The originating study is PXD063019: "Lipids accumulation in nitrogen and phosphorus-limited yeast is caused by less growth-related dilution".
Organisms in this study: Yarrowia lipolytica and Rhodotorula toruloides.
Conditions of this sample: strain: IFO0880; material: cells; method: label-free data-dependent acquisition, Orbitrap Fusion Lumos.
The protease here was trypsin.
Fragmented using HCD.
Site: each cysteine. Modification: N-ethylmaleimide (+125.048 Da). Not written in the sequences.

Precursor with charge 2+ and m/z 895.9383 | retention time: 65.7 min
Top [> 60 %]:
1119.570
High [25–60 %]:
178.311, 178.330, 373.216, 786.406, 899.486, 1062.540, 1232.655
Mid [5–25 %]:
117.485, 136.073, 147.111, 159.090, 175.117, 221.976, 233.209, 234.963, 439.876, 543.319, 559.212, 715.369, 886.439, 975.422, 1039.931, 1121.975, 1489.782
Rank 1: WDEQIGYIAGDAVPTR
Conf.: very strong
Calculated mass: 1789.8635 Da
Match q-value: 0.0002
Precursor neutral mass: 1789.862 Da
Order not fixed by the main ion series: W1-Q4, G10-D11, A12-V13, P14-T15
Assigned peaks:
1119.570 y11+
373.216 y3+
899.486 y9+
1232.655 y12+
786.406 y8+
1062.540 y10+
543.319 y5+
715.369 y7+
559.212 b4+
159.090 W immonium
175.117 y1+
136.073 Y immonium